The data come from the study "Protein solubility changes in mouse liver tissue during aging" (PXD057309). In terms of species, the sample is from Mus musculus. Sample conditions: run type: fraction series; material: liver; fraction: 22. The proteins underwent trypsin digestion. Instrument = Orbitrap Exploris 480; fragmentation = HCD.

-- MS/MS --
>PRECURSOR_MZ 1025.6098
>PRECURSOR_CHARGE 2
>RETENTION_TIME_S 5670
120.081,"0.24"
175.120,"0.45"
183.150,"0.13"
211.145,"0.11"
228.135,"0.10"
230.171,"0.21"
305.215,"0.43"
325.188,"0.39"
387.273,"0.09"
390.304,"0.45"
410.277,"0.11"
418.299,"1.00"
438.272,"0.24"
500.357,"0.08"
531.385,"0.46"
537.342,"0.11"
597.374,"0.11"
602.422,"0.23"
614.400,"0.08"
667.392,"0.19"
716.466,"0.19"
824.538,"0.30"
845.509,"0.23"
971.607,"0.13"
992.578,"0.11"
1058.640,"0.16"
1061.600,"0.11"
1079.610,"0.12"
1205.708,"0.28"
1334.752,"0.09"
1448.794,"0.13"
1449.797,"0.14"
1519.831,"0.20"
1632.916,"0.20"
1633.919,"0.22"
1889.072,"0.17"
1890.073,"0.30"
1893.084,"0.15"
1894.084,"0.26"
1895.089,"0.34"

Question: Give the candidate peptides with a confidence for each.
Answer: {"[TMTpro]-LLANEFSFPINIVLR": "very strong, 99%"}

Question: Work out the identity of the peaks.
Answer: y1 +R 175.120, y3 +VL 387.273, y4 +I 500.357, y5 +N 614.400, y7 +PI 824.538, y8 +F 971.607, y9 +S 1058.640, y10 +F 1205.708, y11 +E 1334.752, y12 +N 1448.794, y13 +A 1519.831, y14 +L 1632.916, b1 +[TMTpro]-L 418.299, b2 +L 531.385, b3 +A 602.422, b4 +N 716.466, b5 +E 845.509, b6 +F 992.578, b7 +S 1079.610, y5-NH3 597.374, b7-H2O 1061.600, a1 390.304, internal PI-CO 183.150, internal PI 211.145, internal IN 228.135, internal PIN 325.188, internal PINI 438.272, internal PINIV 537.342, immonium F 120.081, tag ion 305.215, y12 13C 1449.797, y14 13C 1633.919